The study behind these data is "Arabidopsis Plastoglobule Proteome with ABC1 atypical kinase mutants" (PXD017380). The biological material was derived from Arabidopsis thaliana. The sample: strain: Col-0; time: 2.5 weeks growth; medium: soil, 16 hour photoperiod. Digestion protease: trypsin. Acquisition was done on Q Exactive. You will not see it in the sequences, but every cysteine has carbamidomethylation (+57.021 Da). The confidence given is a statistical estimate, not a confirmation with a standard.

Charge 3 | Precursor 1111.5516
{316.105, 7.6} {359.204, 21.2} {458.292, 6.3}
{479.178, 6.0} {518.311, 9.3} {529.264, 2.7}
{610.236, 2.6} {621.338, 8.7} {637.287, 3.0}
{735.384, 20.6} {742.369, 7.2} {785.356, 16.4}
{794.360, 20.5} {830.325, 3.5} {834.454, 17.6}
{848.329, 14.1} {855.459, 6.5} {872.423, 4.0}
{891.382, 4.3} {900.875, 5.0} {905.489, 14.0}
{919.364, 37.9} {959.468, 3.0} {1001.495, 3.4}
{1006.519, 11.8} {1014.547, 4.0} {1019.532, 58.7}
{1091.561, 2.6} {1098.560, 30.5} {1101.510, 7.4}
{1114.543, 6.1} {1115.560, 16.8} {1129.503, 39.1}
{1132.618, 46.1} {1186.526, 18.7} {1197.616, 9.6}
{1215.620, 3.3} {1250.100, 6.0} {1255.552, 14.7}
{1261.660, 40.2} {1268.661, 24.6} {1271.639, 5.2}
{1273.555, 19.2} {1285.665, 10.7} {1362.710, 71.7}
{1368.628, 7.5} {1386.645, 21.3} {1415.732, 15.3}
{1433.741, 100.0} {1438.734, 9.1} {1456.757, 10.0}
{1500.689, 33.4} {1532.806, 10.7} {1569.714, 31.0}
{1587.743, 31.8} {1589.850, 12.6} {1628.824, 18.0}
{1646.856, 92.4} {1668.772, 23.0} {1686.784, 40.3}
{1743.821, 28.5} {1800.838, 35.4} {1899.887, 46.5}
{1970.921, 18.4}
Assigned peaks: 359.204 [y3]; 479.178 [b4]; 621.338 [y5]; 637.287 [b12²⁺]; 735.384 [y6]; 785.356 [b15-H2O²⁺]; 794.360 [b15²⁺]; 830.325 [b7-H2O]; 834.454 [y7]; 848.329 [b7]; 905.489 [y8]; 919.364 [b8]; 1006.519 [y29³⁺]; 1019.532 [y9]; 1101.510 [a10]; 1129.503 [b10]; 1132.618 [y10]; 1186.526 [b11]; 1250.100 [b25²⁺]; 1255.552 [b12-H2O]; 1261.660 [y11]; 1273.555 [b12]; 1362.710 [y12]; 1368.628 [b13-H2O]; 1386.645 [b13]; 1415.732 [y13-H2O]; 1433.741 [y13]; 1500.689 [b14]; 1532.806 [y14]; 1569.714 [b15-H2O]; 1589.850 [y15]; 1628.824 [y16-H2O]; 1646.856 [y16]; 1668.772 [b16-H2O]; 1686.784 [b16]; 1743.821 [b17]; 1800.838 [b18]; 1899.887 [b19]; 1970.921 [b20]
Putative IDs:
  S[Formyl]AEYMTHAPLGSLNSVGGVATEINAVNYVSPR (confidence 75%)